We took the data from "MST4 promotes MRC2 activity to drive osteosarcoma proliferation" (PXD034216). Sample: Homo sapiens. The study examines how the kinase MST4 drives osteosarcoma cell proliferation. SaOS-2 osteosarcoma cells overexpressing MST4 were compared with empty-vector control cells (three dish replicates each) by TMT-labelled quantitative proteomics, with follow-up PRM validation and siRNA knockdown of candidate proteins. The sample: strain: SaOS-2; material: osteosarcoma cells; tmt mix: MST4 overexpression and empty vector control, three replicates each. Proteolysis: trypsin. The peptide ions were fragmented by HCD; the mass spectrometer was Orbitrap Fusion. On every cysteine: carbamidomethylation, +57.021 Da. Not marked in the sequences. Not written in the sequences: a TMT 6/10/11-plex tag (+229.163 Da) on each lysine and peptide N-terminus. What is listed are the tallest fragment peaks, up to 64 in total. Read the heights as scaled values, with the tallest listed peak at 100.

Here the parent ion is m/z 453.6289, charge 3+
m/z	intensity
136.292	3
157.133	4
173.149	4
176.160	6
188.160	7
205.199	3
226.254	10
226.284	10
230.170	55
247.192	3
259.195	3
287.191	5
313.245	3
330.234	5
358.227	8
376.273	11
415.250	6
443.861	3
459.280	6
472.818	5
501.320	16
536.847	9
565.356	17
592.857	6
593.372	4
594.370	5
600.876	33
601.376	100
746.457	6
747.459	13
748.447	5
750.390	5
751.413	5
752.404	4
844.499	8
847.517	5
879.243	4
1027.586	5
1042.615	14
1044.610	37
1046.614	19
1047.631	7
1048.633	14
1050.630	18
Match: GAGPNKK (90%)
Modifications: only the fixed ones
Chemical formula: C52[13C]12H110N13[15N]3O15
Theoretical neutral mass: 1357.8650 Da
Precursor mass error: -0.1 ppm
Matched intensity: 24%
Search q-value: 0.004
Order not fixed by the main ion series: P4-K6
Fragment matches:
136.292	3	none
157.133	4	none
173.149	4	none
176.160	6	none
188.160	7	none
205.199	3	none
226.254	10	none
226.284	10	none
230.170	55	cleaved tag
247.192	3	none
259.195	3	a1+
287.191	5	b1+
313.245	3	none
330.234	5	a2+
358.227	8	b2+
376.273	11	y1+
415.250	6	b3+
443.861	3	none
459.280	6	none
472.818	5	y4++
501.320	16	y5++
536.847	9	y6++
565.356	17	none
592.857	6	none
593.372	4	none
594.370	5	none
600.876	33	none
601.376	100	none
746.457	6	none
747.459	13	none
748.447	5	none
750.390	5	none
751.413	5	none
752.404	4	none
844.499	8	none
847.517	5	none
879.243	4	none
1027.586	5	none
1042.615	14	none
1044.610	37	none
1046.614	19	none
1047.631	7	none
1048.633	14	none
1050.630	18	none